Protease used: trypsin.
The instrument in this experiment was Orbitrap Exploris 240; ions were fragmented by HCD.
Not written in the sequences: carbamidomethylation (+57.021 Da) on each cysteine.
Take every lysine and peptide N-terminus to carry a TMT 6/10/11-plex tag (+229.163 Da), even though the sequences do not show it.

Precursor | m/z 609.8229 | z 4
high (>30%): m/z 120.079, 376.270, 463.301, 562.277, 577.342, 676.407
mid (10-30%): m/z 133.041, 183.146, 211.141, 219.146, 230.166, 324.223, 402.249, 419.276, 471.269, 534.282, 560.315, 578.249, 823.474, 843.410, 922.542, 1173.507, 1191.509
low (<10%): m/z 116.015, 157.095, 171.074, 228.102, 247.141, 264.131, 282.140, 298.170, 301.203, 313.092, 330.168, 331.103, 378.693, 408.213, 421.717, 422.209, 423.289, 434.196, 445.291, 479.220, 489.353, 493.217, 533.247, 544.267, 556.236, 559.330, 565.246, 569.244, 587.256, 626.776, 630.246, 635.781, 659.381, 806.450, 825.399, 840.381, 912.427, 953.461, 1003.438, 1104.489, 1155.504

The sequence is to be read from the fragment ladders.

The neutral mass is 2435.262 Da for the 4+ precursor at m/z 609.8229.

y series, read from the C-terminus, beginning at water plus a proton (19.018):
y1 376.270: +357.252 = K(+229.16)
y2 463.301: +87.031 = S
y3 577.342: +114.041 = N
y4 676.407: +99.065 = V
y5 823.474: +147.067 = F
y6 922.542: +99.068 = V
Whole peptide (MH+) minus the last y ion: 1513.73 = an unread stretch

b ladder, starting at 1.007 for a proton, read from the N-terminus:
b1 301.203: +300.196 = A with the terminal +229.16
b2 402.249: +101.046 = T
b3 562.277: +160.028 = C(+57.02)
b ion 843.410: +281.133 = an unread stretch
b ion 1003.438: +160.028 = C(+57.02)
b ion 1104.489: +101.051 = T
b ion 1191.509: +87.020 = S

Joining the ladders at b 1191.509 and y 922.542: 323.23 = an unread stretch

Partial sequence: ATC<281.133>CTS<323.23>VFVNSK.

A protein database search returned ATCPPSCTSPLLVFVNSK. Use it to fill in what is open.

PPS accounts for the 281.133 gap (calc. 281.138).
PLL accounts for the 323.23 gap (calc. 323.221).
Total: 2435.296 Da calculated, 2435.262 Da from the precursor.

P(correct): 0.99
Marked peaks: b_3 at 562.277, y_3 at 577.342, imm F at 120.079, y_2 at 463.301, y_4 at 676.407, y_1 at 376.270, y_5 at 823.474, PL internal at 211.141, a_3 at 534.282, cleaved tag at 230.166, b_2 at 402.249, b_6 at 843.410, PL-CO internal at 183.146, y_3-NH3 at 560.315, b_9 at 1191.509, VF-CO internal at 219.146, PLL internal at 324.223, y_6 at 922.542, b_9-H2O at 1173.507, imm C(cam) at 133.041, y_3-H2O at 559.330, y_5-NH3 at 806.450, PPS internal at 282.140, y_4-NH3 at 659.381, b_8 at 1104.489, PLLV internal at 423.289, b_1 at 301.203, b_7 at 1003.438, VF internal at 247.141, PPSCTS internal at 630.246, b_3-H2O at 544.267, SPL internal at 298.170, b_6-H2O at 825.399, PPS-H2O internal at 264.131, y_2-H2O at 445.291